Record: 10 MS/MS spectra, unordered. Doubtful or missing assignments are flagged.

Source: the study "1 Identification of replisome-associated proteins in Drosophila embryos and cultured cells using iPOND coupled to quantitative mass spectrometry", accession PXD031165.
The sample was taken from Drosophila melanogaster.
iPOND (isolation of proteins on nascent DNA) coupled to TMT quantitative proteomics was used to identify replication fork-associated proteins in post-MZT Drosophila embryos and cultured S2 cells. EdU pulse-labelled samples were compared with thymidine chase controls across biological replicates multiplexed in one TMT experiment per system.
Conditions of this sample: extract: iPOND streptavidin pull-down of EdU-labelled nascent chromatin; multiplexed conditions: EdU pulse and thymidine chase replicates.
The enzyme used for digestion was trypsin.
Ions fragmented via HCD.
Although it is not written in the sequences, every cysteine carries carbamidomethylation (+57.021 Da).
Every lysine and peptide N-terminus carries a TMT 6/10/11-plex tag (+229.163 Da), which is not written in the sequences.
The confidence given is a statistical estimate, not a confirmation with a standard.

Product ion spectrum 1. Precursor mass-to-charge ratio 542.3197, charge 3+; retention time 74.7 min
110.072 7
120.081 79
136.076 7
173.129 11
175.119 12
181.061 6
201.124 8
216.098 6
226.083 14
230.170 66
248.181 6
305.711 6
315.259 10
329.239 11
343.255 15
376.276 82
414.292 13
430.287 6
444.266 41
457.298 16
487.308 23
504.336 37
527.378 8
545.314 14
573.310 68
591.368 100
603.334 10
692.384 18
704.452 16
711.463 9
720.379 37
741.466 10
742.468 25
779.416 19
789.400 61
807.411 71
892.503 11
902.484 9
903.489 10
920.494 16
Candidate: VDEFSLLSQK isolated at M+1 [secure, 99%]
Intensity explained: 82%
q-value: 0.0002
Protein match: HL08109p (Acaa, Q9VL70)
Residues the ladder does not order: none
Interpreted peaks: 120.08 F immonium | 173.13 int SL-CO | 201.12 int SL | 216.10 int SQ | 230.17 tag ion | 329.24 b_1 | 376.28 y_1 | 444.27 b_2 | 487.31 y_2-NH3 | 504.34 y_2 | 545.31 a_3 | 573.31 b_3 | 591.37 y_3 | 692.38 a_4 | 704.45 y_4 | 720.38 b_4 | 779.42 a_5 | 789.40 b_5-H2O | 807.41 b_5 | 892.50 a_6 | 902.48 b_6-H2O | 903.49 b_6-H2O M+1 | 920.49 b_6

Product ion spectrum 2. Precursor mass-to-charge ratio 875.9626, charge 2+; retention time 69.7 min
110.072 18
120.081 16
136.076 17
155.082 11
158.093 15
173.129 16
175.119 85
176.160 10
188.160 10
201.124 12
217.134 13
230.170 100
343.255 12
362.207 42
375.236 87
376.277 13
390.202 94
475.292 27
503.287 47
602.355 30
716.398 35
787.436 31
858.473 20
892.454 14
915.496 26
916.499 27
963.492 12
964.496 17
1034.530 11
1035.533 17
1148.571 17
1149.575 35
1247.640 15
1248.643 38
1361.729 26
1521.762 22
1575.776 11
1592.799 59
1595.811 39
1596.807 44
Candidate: CIVNAAGPFTDSIR isolated at M+1 [secure, 99%]
Intensity explained: 75%
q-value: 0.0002
Protein match: Glycerol-3-phosphate dehydrogenase (Gpo1, Q7K569)
Residues the ladder does not order: P8-D11, S12-I13
Interpreted peaks: 120.08 F immonium | 155.08 int GP | 158.09 y_1-NH3 | 173.13 int SI-CO | 175.12 y_1 | 201.12 int SI | 230.17 tag ion | 362.21 a_1 | 375.24 y_3 | 390.20 b_1 | 475.29 a_2 | 503.29 b_2 | 602.36 b_3 | 716.40 b_4 | 787.44 b_5 | 858.47 b_6 | 892.45 y_8 | 915.50 b_7 | 916.50 b_7 M+1 | 963.49 y_9 | 964.50 y_9 M+1 | 1034.53 y_10 | 1035.53 y_10 M+1 | 1148.57 y_11 | 1149.58 y_11 M+1 | 1247.64 y_12 | 1248.64 y_12 M+1

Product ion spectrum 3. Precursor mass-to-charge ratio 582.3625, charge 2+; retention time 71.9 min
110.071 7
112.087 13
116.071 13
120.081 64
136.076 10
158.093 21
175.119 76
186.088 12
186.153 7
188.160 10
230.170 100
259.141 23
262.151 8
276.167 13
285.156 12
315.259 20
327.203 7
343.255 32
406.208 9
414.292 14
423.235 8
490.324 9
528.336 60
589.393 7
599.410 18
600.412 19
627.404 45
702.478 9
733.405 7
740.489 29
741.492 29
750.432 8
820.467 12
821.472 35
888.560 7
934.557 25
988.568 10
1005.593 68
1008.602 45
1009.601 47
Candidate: LANVLFTR isolated at M+1 [secure, 99%]
Intensity explained: 69%
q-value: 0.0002
Residues the ladder does not order: none
Interpreted peaks: 112.09 R-NH3 immonium | 120.08 F immonium | 158.09 y_1-NH3 | 175.12 y_1 | 186.09 int AN | 230.17 tag ion | 259.14 y_2-NH3 | 276.17 y_2 | 285.16 int ANV | 315.26 a_1 | 327.20 int NVL | 343.26 b_1 | 406.21 y_3-NH3 | 414.29 b_2 | 423.24 y_3 | 528.34 b_3 | 599.41 a_4 | 600.41 a_4 M+1 | 627.40 b_4 | 740.49 b_5 | 741.49 b_5 M+1 | 820.47 y_7 | 821.47 y_7 M+1

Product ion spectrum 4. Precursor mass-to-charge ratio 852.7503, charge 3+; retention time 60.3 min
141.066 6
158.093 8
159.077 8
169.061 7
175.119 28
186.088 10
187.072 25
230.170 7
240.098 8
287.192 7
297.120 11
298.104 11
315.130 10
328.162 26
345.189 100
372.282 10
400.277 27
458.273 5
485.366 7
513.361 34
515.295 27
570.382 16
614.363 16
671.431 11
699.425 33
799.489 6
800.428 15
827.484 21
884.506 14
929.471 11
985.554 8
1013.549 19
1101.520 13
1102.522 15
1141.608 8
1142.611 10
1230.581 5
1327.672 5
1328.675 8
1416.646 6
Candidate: GLIGEQGEQGEQGDEGEVGIP(ox)GR [favoured, 75%]; else other [outside chance, 25%]
Interpreted peaks: 158.09 y_1-NH3 | 159.08 int GE-CO | 169.06 int GE-H2O | 175.12 y_1 | 186.09 int QG | 187.07 int GE | 230.17 tag ion | 287.19 b_1 | 297.12 int GEQ-H2O | 315.13 int GEQ | 328.16 y_3-NH3 | 345.19 y_3 | 372.28 a_2 | 400.28 b_2 | 458.27 y_4 | 485.37 a_3 | 513.36 b_3 | 515.30 y_5 | 570.38 b_4 | 614.36 y_6 | 671.43 a_5 | 699.43 b_5 | 799.49 a_6 | 800.43 y_8 | 827.48 b_6 | 884.51 b_7 | 929.47 y_9 | 985.55 a_8 | 1013.55 b_8 | 1101.52 y_11 | 1102.52 y_11 M+1 | 1141.61 b_9 | 1142.61 b_9 M+1 | 1327.67 b_11 | 1328.68 b_11 M+1

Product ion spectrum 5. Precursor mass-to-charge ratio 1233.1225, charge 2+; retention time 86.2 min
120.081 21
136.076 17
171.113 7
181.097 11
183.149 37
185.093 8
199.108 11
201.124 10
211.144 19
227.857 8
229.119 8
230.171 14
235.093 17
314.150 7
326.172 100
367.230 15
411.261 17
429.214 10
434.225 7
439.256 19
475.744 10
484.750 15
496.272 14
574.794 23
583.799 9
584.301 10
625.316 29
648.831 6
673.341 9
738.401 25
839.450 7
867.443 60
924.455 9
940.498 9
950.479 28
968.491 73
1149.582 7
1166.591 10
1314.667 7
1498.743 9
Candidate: HEELETPTFTTYIPIDISE isolated at M+1 [secure, 99%]
Intensity explained: 78%
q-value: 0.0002
Protein match: Chloride intracellular channel Clic (Clic, Q9VY78)
Residues the ladder does not order: P7-T8, F9-I13, P14-I17, S18-E19
Interpreted peaks: 120.08 F immonium | 136.08 Y immonium | 171.11 int TP-CO | 181.10 int TP-H2O | 183.15 int IP-CO | 199.11 int TP | 201.12 int IS | 211.14 int IP | 229.12 int ID | 230.17 tag ion | 235.09 y_2 | 326.17 int PID | 367.23 b_1 | 439.26 int IPID | 496.27 b_2 | 625.32 b_3 | 673.34 y_6 | 738.40 b_4 | 839.45 a_5 | 867.44 b_5 | 940.50 a_6 | 950.48 b_6-H2O | 968.49 b_6 | 1166.59 b_8

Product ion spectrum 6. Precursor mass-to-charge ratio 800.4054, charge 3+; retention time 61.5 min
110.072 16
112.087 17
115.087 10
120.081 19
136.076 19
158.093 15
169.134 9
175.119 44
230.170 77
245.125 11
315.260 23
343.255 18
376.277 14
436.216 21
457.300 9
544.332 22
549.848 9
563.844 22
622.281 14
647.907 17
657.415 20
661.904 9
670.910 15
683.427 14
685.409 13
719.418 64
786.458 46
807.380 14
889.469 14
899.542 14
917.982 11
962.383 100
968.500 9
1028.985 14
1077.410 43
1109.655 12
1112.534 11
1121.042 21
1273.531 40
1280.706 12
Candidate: INSIELARPVDGN(-nh3)GEGESSSR [favoured, 70%]; else other [outside chance, 30%]
Interpreted peaks: 112.09 R-NH3 immonium | 158.09 y_1-NH3 | 175.12 y_1 | 230.17 tag ion | 245.13 y_2-NH3 | 315.26 a_1 | 343.26 b_1 | 436.22 y_4 | 457.30 b_2 | 544.33 b_3 | 563.84 b_8^2 | 622.28 y_6 | 657.42 b_4 | 661.90 b_10^2 | 719.42 b_11^2 | 786.46 b_5 | 807.38 y_16^2 | 889.47 b_15^2 | 899.54 b_6 | 917.98 b_16^2 | 962.38 y_10 | 1028.99 y_20^2 | 1077.41 y_11 | 1109.66 b_8-NH3 | 1273.53 y_13

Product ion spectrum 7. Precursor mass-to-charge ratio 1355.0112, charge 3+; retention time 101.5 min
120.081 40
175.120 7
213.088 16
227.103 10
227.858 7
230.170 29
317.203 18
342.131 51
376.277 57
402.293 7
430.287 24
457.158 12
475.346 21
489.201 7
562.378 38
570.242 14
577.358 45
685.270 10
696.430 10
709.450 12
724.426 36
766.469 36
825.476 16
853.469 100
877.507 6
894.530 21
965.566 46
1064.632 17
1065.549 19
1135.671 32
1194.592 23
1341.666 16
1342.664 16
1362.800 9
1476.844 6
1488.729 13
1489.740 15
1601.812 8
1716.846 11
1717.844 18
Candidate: SLFFEPDEFFIDPEDLDDNANGGIAVAQGFSVK isolated at M+1 [secure, 98%]
Intensity explained: 98%
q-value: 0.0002
Residues the ladder does not order: P6-D7, P13-A20, G22-I24
Interpreted peaks: 120.08 F immonium | 213.09 int PD | 227.10 int EP | 230.17 tag ion | 317.20 b_1 | 342.13 int EPD | 376.28 y_1 | 402.29 a_2 | 430.29 b_2 | 457.16 int DPED | 475.35 y_2 | 489.20 int FEPD | 562.38 y_3 | 570.24 int PEDLD | 577.36 b_3 | 685.27 int PEDLDD | 696.43 a_4 | 709.45 y_4 | 724.43 b_4 | 766.47 y_5 | 825.48 a_5 | 853.47 b_5 | 877.51 y_6-NH3 | 894.53 y_6 | 965.57 y_7 | 1064.63 y_8 | 1065.55 b_7 | 1135.67 y_9 | 1194.59 b_8 | 1341.67 b_9 | 1342.66 b_9 M+1 | 1362.80 y_12 | 1476.84 y_13 | 1488.73 b_10 | 1489.74 b_10 M+1 | 1601.81 b_11 | 1716.85 b_12 | 1717.84 b_12 M+1

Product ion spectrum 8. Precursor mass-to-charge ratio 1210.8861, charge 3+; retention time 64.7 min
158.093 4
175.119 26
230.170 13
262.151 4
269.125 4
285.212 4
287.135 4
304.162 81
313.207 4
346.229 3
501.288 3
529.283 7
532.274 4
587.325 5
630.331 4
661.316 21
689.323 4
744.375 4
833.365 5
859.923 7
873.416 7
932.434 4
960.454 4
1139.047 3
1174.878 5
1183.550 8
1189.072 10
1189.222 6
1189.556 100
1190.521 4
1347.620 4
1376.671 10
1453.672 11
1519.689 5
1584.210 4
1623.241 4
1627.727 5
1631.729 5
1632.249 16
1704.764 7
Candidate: M(ox)SETNESNDTAAQSAEGERPSFLVGDEIDER isolated at M+1 [favoured, 75%]; else M(ox)SETNESNDTAAQ(deam)SAEGERPSFLVGDEIDER [outside chance, 5%]; else M(ox)SETNESN(deam)DTAAQSAEGERPSFLVGDEIDER [outside chance, 5%]
Interpreted peaks, taking the likeliest candidate: 158.09 y_1-NH3 | 175.12 y_1 | 230.17 tag ion | 287.14 y_2-NH3 | 304.16 y_2 | 529.28 b_3-CH4SO | 532.27 y_4 | 630.33 b_4-CH4SO | 661.32 y_5 | 744.38 b_5-CH4SO | 833.37 y_7 | 859.92 y_15^2 | 873.42 b_6-CH4SO | 932.43 y_8 | 960.45 b_7-CH4SO | 1189.07 y_22^2 | 1189.22 p-CH4SO^3 | 1189.56 p-CH4SO^3 M+1 | 1376.67 y_12

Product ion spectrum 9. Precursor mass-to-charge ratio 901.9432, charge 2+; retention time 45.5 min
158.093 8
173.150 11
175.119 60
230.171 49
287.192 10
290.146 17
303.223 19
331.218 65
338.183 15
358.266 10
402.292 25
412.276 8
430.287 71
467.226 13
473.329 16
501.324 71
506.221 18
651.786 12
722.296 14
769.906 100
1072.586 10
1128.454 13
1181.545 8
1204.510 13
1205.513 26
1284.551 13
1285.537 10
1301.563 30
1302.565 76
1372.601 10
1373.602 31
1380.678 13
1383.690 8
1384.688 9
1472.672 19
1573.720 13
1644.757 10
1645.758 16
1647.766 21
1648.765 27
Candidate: TVAPPAANESESEDR isolated at M+1 [secure, 99%]
Intensity explained: 65%
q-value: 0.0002
Protein match: Acinus, isoform A (Acn, Q9VJ12)
Residues the ladder does not order: P5-E9, S10-E11
Interpreted peaks: 158.09 y_1-NH3 | 175.12 y_1 | 230.17 tag ion | 290.15 y_2 | 303.22 a_1 | 331.22 b_1 | 402.29 a_2 | 412.28 b_2-H2O | 430.29 b_2 | 473.33 a_3 | 501.32 b_3 | 506.22 y_4 | 722.30 y_6 | 1204.51 y_11 | 1205.51 y_11 M+1 | 1301.56 y_12 | 1302.57 y_12 M+1 | 1372.60 y_13 | 1373.60 y_13 M+1 | 1383.69 b_12 | 1384.69 b_12 M+1

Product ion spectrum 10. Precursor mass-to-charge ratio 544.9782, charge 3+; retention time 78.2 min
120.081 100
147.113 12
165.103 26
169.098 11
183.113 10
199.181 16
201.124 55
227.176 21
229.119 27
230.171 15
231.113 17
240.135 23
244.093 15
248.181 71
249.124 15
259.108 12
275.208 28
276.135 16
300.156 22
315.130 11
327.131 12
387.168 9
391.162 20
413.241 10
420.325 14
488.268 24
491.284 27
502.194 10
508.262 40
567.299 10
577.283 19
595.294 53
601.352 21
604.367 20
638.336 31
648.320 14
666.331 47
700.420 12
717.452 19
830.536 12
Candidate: unknown